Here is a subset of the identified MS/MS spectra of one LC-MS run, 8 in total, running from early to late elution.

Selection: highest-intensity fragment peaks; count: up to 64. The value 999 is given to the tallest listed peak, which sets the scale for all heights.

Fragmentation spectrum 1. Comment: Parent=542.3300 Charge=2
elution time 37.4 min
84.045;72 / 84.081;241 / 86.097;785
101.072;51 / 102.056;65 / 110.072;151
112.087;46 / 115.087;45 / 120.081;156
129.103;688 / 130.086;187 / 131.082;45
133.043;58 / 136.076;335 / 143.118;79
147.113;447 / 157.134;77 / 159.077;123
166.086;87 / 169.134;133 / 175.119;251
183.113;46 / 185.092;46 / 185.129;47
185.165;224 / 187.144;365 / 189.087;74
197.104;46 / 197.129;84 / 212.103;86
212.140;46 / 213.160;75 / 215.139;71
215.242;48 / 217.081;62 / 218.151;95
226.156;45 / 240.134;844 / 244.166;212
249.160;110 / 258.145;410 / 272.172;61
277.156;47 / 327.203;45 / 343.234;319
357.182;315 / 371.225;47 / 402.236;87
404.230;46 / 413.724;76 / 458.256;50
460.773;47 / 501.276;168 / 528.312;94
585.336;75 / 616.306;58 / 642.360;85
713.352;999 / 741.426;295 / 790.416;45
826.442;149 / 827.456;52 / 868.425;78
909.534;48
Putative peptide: RITVDGVPVK (very likely)
Stretches of unproven order: R1-D5, P8-V9
Peak identities: immonium L/I 86.10, y1-H2O 129.10, y1 147.11, y3 343.23, b7 741.43, immonium K-NH3 84.08, y1-NH3 130.09, b6 642.36, b5 585.34, y9-H2O 909.53, immonium R-NH3 112.09

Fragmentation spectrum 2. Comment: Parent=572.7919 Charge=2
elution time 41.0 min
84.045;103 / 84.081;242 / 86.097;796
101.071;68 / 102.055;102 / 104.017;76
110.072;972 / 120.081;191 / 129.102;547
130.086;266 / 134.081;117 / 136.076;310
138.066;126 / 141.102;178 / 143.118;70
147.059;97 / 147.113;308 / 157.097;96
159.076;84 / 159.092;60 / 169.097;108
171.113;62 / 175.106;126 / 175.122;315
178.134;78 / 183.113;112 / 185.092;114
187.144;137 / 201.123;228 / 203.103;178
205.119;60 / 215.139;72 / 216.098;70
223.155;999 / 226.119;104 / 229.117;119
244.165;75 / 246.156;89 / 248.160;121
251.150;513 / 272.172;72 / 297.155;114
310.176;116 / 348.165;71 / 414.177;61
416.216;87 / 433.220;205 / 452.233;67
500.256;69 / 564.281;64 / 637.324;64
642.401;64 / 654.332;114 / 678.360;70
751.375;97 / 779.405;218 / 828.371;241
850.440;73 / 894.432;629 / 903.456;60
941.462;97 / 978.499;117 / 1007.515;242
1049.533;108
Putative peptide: HIDTGLGFER (near certain)
Stretches of unproven order: G5-L6, G7-E9
Peak identities: a2 223.16, immonium H 110.07, immonium L/I 86.10, y8 894.43, b2 251.15, y1 175.12, y9 1007.52, ID-CO internal 201.12, y7 779.41, y3-H2O 433.22, immonium F 120.08, ID internal 229.12, immonium E-H2O 84.05, immonium E 102.06, TG internal 159.08, b3-H2O 348.17, GL-CO internal 143.12, y6 678.36, precursor-NH3(2+) 564.28, b6 637.32, GL internal 171.11

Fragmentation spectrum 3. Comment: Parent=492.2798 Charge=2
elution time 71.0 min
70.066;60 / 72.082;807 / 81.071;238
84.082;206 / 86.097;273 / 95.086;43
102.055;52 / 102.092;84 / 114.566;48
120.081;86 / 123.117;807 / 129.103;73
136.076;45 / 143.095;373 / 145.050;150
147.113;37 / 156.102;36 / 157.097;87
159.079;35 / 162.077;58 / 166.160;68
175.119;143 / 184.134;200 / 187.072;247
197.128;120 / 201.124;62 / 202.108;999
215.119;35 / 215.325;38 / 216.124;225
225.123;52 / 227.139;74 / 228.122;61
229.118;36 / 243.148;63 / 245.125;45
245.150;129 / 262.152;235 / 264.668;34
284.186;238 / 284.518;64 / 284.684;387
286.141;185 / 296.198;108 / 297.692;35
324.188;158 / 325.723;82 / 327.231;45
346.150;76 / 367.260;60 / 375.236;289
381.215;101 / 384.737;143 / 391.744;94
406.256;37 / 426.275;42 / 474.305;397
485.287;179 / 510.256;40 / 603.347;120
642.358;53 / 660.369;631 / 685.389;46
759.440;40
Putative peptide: (pyro)-QLVGEVISR (near certain)
Stretches of unproven order: Q1-L2
Peak identities: immonium V 72.08, y6 660.37, y4 474.31, y3 375.24, immonium L/I 86.10, y2 262.15, VGE internal 286.14, y1 175.12, a2 197.13, y5 603.35, a3 296.20, b4 381.22, y6-H2O 642.36, b2 225.12, immonium E 102.06, y2-NH3 245.13, b5 510.26, y7 759.44

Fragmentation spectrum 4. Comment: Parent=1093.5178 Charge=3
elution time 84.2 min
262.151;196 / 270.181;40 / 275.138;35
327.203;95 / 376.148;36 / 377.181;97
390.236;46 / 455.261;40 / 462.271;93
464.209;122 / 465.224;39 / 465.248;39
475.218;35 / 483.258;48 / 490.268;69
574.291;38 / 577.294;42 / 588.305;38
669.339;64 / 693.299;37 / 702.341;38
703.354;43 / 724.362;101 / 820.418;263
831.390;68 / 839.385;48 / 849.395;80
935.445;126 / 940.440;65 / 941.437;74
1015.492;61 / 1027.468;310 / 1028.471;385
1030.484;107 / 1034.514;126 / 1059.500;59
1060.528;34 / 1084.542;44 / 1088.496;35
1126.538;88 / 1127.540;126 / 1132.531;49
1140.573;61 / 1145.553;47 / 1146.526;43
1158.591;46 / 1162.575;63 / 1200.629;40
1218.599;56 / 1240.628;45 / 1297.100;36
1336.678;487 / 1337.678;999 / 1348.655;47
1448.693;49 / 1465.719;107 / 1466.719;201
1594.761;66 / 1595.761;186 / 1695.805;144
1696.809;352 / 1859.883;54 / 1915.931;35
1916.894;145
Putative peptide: GSGPAIWVDKEPFEDTSNWQVDPAFDGVSK (very likely)
Stretches of unproven order: G1-I6, V8-E11, P12-N18, P23-D26, G27-K30
Peak identities: y8 820.42, y10 1034.51, y9 935.45, b7 669.34, y11 1162.58, b11 1140.57, b6 483.26, y12 1348.66, y11-NH3 1145.55, y4 390.24, a6 455.26, b6-H2O 465.25, y23-NH3(2+) 1297.10
Probably co-isolated: GVIGYTEEPLVSTDFISDSR [z=2] - y2 262.15, b3 270.18, b4 327.20, y3 377.18, y4 464.21, b5 490.27, y5 577.29, y6 724.36, y7 839.39, b8 849.40, y8 940.44, y9 1027.47, y10 1126.54, y12 1336.68, y13 1465.72, y14 1594.76, y15 1695.81

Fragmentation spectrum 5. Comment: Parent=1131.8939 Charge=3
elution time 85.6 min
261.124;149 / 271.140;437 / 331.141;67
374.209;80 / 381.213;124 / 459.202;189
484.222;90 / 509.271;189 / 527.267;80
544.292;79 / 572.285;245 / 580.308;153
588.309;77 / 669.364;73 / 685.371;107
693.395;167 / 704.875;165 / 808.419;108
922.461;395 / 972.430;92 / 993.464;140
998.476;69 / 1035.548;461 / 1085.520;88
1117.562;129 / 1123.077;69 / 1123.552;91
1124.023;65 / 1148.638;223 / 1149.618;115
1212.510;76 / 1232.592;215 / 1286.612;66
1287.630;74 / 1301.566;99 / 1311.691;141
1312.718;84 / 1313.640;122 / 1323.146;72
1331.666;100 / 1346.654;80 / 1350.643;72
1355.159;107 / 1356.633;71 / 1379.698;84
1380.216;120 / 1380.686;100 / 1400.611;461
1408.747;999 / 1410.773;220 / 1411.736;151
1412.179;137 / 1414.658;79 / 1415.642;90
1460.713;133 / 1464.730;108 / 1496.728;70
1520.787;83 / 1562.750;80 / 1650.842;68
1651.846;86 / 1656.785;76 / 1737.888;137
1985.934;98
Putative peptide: AAQMGILAM(ox)M(ox)VHEQLSNQPYIINDLAGAAYK (near certain)
Stretches of unproven order: A1-Q3, M4-G5, A8-V11, Q14-L15, N17-Q18, G27-A28, A29-K31
Peak identities: y13 1408.75, y10 1035.55, b3 271.14, y9 922.46, b6 572.29, y11 1148.64, y5 509.27, b5 459.20, y7 693.40, y13(2+) 704.88, y6 580.31, PY internal 261.12, y12 1311.69, b18(2+) 993.46, y16 1737.89, y3 381.21, y8 808.42, y24(2+) 1355.16, b7 685.37, b18 1985.93, b13 1415.64, y15 13C 1651.85, y24-NH3(2+) 1346.65, PYI internal 374.21, a6 544.29, b15 1656.79, y24-CH4SO(2+) 1323.15, y20(2+) 1123.08, y15 1650.84, AQM internal 331.14, b12 1286.61

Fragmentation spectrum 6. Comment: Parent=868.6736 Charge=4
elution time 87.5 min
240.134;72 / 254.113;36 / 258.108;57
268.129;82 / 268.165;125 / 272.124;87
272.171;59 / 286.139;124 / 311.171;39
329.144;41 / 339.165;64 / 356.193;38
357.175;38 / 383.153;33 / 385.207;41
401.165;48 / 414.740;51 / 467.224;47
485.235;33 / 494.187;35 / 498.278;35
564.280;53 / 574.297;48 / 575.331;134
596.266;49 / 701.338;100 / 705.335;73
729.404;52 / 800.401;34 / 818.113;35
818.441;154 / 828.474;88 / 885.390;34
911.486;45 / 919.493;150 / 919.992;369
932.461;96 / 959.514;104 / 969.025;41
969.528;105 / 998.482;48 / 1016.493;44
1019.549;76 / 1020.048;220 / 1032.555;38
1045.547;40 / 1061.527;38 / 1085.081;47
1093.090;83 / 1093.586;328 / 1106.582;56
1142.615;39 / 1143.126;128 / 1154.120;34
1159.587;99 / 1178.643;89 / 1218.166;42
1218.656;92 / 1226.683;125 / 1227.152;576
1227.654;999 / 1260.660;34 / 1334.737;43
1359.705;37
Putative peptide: HVPAAVPGVMFLSGGM(ox)SEEEASINLNLMNSTPR (very likely)
Stretches of unproven order: H1-V6, P7-G8, L12-A21, S22-I23, N26-L27, N29-T31, P32-R33
Peak identities: b6 575.33, b10 959.51, y10 1159.59, y8 932.46, b9 828.47, y6 705.34, y2 272.17, b11 1106.58, b8 729.40, b9(2+) 414.74, y5 574.30, y9 1045.55, y3-NH3 356.19, y12 1359.71, y7-H2O 800.40
Probably co-isolated: EGVAQESTTLPAVFTVPIRPDVVNFVHTNMAK [z=4] - b3 286.14, b4 357.18, b5 485.24, y5 564.28, y6 701.34, b10 1016.49

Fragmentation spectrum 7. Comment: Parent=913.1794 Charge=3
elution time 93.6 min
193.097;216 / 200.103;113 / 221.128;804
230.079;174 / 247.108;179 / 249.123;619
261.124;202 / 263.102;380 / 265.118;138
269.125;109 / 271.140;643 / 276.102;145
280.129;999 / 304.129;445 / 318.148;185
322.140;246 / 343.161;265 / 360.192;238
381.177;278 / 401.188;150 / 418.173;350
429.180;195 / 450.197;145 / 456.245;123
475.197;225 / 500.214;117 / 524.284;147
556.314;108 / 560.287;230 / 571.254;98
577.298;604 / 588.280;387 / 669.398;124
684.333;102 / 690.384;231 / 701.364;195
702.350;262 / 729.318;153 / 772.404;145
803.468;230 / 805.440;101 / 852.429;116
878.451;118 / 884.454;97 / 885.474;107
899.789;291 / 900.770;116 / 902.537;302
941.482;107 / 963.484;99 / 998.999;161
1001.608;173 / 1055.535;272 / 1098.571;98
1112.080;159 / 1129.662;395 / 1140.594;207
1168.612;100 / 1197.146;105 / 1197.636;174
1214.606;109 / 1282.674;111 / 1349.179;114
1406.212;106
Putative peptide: DAKQILGNGQLSGLNVGAVVILPEGFK (very likely)
Stretches of unproven order: D1-I5, G7-G13, L14-V16, G17-A18, P23-K27
Peak identities: y5 577.30, y11 1129.66, y8 902.54, y6 690.38, y7 803.47, y9 1001.61, b6 669.40, b13 1282.67, b5 556.31

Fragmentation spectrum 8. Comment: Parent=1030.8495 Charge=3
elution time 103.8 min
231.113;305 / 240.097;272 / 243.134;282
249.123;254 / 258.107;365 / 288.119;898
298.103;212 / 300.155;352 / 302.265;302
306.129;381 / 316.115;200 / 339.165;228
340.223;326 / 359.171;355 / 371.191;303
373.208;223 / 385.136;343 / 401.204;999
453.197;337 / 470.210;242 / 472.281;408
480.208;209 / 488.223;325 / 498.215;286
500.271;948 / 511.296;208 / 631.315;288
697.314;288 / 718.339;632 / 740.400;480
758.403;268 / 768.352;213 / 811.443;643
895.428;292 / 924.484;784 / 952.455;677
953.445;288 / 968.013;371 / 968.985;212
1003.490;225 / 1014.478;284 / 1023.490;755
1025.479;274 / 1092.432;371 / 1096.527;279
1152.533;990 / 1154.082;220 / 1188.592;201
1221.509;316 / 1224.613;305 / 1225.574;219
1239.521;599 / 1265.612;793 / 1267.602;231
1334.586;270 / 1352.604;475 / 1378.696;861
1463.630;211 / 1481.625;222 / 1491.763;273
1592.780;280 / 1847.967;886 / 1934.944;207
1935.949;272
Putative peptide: EGESIQAALDAASPGTTILIEAGTYHEAFK (very likely)
Stretches of unproven order: E1-E3, S4-A7, A8-L9, P14-T17, T24-Y25, H26-K30
Peak identities: y10 1152.53, a3 288.12, y17 1847.97, y12 1378.70, y11 1265.61, y17(2+) 924.48, y9 1023.49, y8 952.46, y18(2+) 968.01, DAA internal 258.11, ALD internal 300.16, b4-H2O 385.14, AALD internal 371.19, y7 895.43, y5 631.32, b7-H2O 697.31, b5-H2O 498.22, b10 1014.48, IE internal 243.13, y21(2+) 1096.53, y13 1491.76, GTTI internal 373.21, b13-H2O 1225.57, b8-H2O 768.35, b3-H2O 298.10, y23(2+) 1188.59, b3 316.12

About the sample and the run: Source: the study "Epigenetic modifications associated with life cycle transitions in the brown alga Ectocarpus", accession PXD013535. This sample is of Ectocarpus siliculosus origin. The protease used was trypsin. Tandem mass spectra were obtained on Q Exactive HF-X by means of HCD fragmentation.